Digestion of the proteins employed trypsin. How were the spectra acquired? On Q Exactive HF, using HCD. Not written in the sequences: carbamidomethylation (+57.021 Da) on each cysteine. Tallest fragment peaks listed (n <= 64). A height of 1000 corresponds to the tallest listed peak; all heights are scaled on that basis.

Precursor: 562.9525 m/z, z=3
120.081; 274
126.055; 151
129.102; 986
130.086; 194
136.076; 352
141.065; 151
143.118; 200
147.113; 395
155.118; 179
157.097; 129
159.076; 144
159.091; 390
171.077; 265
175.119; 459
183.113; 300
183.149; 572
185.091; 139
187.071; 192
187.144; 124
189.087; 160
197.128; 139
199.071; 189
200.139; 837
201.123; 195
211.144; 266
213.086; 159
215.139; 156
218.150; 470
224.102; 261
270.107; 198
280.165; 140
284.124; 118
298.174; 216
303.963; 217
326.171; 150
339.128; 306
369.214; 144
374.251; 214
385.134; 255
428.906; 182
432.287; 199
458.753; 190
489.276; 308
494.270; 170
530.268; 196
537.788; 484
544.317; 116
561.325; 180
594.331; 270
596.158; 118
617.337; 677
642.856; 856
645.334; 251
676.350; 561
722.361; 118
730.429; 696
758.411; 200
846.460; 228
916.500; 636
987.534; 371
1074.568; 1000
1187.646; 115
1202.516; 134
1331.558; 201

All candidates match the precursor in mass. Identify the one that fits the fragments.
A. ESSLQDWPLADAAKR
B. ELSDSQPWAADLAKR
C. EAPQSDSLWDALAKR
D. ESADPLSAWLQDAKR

ESADPLSAWLQDAKR, candidate D. Matched b and y ions: 2 for A, 2 for B, 2 for C and 13 for D.

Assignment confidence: 0.99
Peak assignments:
1074.568,y(9)
642.856,y(11) 2+
200.139,internal AK
617.337,y(5)
916.500,y(7)
183.149,internal PL-CO
537.788,y(9) 2+
175.119,y(1)
159.091,imm. W
987.534,y(8)
489.276,y(4)
183.113,internal LS-H2O
594.331,y(10) 2+
211.144,internal PL
385.134,b(4)-H2O
298.174,internal PLS
374.251,y(3)
270.107,b(3)-H2O
201.123,internal LS
187.071,internal AD
458.753,y(7) 2+
199.071,b(2)-H2O
494.270,y(8) 2+
189.087,a(2)
213.086,internal DP
141.065,internal SA-H2O
326.171,internal DPL
159.076,internal SA
369.214,internal PLSA
280.165,internal PLS-H2O
185.091,internal DP-CO
284.124,internal ADP
1187.646,y(10)